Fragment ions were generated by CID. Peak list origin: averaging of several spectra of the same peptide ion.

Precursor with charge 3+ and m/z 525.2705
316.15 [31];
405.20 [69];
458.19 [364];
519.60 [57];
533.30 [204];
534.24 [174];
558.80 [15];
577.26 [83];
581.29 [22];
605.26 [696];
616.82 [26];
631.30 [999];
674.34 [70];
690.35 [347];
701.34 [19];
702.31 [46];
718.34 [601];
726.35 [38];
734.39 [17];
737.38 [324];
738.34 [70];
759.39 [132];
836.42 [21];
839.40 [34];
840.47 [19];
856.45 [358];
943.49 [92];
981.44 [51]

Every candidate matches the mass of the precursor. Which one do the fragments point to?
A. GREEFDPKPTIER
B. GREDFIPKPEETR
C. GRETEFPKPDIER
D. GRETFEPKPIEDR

(B)
Matched b and y ions by option: 1 for A, 11 for B, 0 for C and 0 for D.

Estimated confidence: 99%
Identified fragments: y(5) 2+ (316.15) | y(3) (405.20) | b(4) (458.19) | y(4) (534.24) | y(9) 2+ (558.80) | a(5) (577.26) | internal-PKPEE (581.29) | b(5) (605.26) | y(5) (631.30) | a(6) (690.35) | b(6) (718.34) | y(6) (759.39) | y(7) (856.45) | b(8) (943.49)